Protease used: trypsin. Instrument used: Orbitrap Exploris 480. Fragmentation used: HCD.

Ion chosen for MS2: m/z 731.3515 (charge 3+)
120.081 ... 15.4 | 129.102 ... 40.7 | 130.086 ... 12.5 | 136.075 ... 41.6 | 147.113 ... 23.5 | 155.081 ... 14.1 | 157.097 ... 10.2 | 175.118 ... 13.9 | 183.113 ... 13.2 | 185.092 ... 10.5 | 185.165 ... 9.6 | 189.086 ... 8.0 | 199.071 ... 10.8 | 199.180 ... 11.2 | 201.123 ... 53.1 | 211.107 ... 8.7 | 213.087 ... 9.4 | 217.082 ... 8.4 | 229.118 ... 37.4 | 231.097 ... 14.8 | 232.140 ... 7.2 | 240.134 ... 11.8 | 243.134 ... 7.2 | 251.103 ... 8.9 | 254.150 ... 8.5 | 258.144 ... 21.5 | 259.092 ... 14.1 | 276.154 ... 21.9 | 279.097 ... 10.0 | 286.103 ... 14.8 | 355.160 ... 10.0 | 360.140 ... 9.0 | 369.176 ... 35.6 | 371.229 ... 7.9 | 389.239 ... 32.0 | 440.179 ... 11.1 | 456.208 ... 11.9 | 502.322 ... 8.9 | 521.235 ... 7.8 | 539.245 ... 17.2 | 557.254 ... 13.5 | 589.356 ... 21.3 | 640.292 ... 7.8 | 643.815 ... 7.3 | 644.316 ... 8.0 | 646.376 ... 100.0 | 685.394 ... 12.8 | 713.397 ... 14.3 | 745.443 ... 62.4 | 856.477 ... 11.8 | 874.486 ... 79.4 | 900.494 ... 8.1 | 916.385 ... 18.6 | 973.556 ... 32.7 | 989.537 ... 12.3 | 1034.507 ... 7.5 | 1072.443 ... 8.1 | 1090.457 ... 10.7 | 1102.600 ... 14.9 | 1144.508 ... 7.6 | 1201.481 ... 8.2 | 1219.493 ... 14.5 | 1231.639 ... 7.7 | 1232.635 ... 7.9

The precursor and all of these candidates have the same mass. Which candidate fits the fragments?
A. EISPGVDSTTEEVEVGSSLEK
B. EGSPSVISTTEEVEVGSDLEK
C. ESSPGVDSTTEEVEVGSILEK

Chosen: C (ESSPGVDSTTEEVEVGSILEK). Totals of matched b and y ions: 4 for A, 4 for B and 15 for C.

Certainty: 99%
Fragment ions:
129.102  y1-H2O
130.086  y1-NH3
147.113  y1
155.081  int(PG)
157.097  int(GV)
183.113  int(SI-H2O)
185.092  int(SP)
189.086  a2
199.071  b2-H2O
201.123  int(SI)
211.107  int(EV-H2O)
213.087  int(TE-H2O)
217.082  b2
229.118  int(EV)
231.097  int(TE)
243.134  int(LE)
254.150  int(PGV)
258.144  y2-H2O
259.092  int(EE)
276.154  y2
286.103  b3-H2O
360.140  int(TEE)
369.176  int(PGVD)
371.229  y3-H2O
389.239  y3
440.179  b5-H2O
456.208  int(PGVDS)
502.322  y4
539.245  b6-H2O
557.254  b6
589.356  y5
646.376  y6
745.443  y7
856.477  y8-H2O
874.486  y8
973.556  y9
1072.443  b11-H2O
1090.457  b11
1102.600  y10
1201.481  b12-H2O
1219.493  b12
1231.639  y11
1232.635  y11 iso1